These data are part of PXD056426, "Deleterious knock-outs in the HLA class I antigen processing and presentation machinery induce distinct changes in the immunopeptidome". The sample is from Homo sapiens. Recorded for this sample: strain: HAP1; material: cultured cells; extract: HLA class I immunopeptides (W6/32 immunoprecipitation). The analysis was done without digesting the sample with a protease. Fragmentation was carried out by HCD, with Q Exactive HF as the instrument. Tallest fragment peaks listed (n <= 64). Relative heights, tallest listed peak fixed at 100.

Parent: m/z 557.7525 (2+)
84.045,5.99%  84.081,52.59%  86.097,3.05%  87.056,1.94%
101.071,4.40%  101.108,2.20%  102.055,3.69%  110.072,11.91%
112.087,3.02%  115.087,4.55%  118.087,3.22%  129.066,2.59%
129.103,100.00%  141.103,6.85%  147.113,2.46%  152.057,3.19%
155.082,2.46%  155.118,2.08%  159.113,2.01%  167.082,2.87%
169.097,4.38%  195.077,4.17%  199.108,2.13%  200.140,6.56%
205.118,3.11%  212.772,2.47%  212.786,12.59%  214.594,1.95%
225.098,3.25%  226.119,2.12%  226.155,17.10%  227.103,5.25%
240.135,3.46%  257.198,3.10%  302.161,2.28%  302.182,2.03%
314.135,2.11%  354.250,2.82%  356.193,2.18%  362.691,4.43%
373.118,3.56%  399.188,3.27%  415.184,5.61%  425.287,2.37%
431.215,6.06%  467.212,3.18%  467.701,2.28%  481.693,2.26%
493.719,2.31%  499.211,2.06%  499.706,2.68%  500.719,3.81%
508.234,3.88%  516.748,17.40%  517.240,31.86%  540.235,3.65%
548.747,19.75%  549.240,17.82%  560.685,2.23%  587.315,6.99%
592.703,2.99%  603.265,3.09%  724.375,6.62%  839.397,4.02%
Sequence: QM(ox)DHRPESV
Conf.: 0.99
PTMs: oxidation on M2
Molecular formula: C44H71N15O17S
Precursor error: +2.8 ppm
Bond coverage: 7 of 8
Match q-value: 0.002
Protein: Protein downstream neighbor of Son (DONSON, Q9NYP3)
Protein's organism: Homo sapiens
Observed mass: 1113.490 Da
Stretches of unproven order: P6-E7
What each peak is: 84.045 [Imm-E-H2O], 101.071 [a_1], 102.055 [Imm-E], 110.072 [Imm-H], 112.087 [Imm-R-NH3], 118.087 [y_1], 205.118 [y_2], 314.135 [PES internal], 362.691 [y_6(2+)], 373.118 [b_3-H2O], 431.215 [y_4], 493.719 [y_8(2+)], 499.211 [b_8(2+)], 548.747 [parent-H2O(2+)], 549.240 [parent-NH3(2+)], 587.315 [y_5], 724.375 [y_6], 839.397 [y_7]